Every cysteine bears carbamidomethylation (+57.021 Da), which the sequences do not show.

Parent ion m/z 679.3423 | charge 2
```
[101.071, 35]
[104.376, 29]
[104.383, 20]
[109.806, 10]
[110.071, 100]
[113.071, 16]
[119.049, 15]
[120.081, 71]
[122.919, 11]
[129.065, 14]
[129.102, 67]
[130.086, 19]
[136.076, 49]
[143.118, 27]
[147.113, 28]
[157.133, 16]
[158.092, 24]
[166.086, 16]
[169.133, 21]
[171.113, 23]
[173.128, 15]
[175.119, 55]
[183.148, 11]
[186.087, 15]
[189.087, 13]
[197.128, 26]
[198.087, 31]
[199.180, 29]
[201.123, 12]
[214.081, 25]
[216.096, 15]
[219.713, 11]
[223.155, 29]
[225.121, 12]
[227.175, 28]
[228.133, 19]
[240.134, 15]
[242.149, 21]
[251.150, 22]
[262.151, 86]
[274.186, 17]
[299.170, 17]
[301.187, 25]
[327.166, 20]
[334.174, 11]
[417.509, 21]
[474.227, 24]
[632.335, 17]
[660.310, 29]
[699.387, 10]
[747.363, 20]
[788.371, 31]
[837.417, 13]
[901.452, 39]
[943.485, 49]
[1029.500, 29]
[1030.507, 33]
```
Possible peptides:
1. ASGLQLQWPDSR (very likely, 90%)
PTMs: none; Molecular formula: C59H92N18O19; From protein: NAD-dependent epimerase/dehydratase domain-containing protein (BB3720, A0A0H3M169); Species: Bordetella bronchiseptica; Measured neutral mass: 1356.670 Da
Fragment annotation:
```
[101.071, 35] immonium Q
[104.376, 29] none
[104.383, 20] none
[109.806, 10] none
[110.071, 100] none
[113.071, 16] none
[119.049, 15] none
[120.081, 71] none
[122.919, 11] none
[129.065, 14] none
[129.102, 67] none
[130.086, 19] none
[136.076, 49] none
[143.118, 27] none
[147.113, 28] none
[157.133, 16] none
[158.092, 24] y1-NH3
[166.086, 16] none
[169.133, 21] none
[171.113, 23] none
[173.128, 15] none
[175.119, 55] y1
[183.148, 11] none
[186.087, 15] none
[189.087, 13] none
[197.128, 26] none
[198.087, 31] b3-H2O
[199.180, 29] none
[201.123, 12] none
[214.081, 25] none
[216.096, 15] b3
[219.713, 11] none
[223.155, 29] none
[225.121, 12] none
[227.175, 28] none
[228.133, 19] none
[240.134, 15] none
[242.149, 21] none
[251.150, 22] none
[262.151, 86] y2
[274.186, 17] none
[299.170, 17] internal GLQ
[301.187, 25] none
[327.166, 20] none
[334.174, 11] none
[417.509, 21] none
[474.227, 24] y4
[632.335, 17] none
[660.310, 29] y5
[699.387, 10] none
[747.363, 20] none
[788.371, 31] y6
[837.417, 13] none
[901.452, 39] y7
[943.485, 49] none
[1029.500, 29] y8
[1030.507, 33] y8 13C
```

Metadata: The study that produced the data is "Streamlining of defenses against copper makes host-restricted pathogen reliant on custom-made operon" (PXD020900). The sample was taken from Bordetella bronchiseptica. Experimental condition: material: cells; medium: Stainer-Scholte medium. The protease used was trypsin. These spectra were measured on Q Exactive.